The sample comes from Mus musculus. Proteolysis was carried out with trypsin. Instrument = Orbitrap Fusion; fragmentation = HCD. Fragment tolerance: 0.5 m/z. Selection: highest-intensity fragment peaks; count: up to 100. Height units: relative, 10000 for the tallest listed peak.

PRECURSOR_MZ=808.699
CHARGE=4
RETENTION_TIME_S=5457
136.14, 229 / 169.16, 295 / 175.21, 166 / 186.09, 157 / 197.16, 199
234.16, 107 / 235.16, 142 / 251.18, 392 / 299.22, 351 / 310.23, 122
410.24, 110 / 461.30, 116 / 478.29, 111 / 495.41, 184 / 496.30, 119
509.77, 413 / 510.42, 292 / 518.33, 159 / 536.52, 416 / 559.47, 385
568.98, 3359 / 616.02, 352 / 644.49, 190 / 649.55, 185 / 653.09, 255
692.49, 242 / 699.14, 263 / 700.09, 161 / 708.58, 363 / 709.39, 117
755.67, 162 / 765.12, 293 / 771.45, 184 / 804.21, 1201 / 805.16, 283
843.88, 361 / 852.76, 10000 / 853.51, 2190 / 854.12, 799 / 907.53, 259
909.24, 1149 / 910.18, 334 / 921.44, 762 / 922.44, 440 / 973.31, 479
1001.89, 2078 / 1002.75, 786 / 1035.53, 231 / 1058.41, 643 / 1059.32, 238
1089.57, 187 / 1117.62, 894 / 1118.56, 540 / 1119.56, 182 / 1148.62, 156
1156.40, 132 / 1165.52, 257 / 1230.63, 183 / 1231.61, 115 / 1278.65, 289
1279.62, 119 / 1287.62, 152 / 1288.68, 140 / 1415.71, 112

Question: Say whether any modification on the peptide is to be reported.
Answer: No, none.

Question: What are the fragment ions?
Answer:
y12^2+ 699.14
y15^2+ 852.76
y15^3+ 568.98
y16^2+ 909.24
y17^2+ 973.31
y18^2+ 1001.89
y19^2+ 1058.41
b2 251.18
b9 921.44
b10^2+ 509.77
b11 1117.62
b12^2+ 616.02
b14^2+ 708.58
b15^2+ 765.12
b9 isotope 922.44
b11 isotope 1118.56

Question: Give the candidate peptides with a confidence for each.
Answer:
1. LHPAVQDGCPVLGQLPPLVAPSLLEQEVRR: 0.99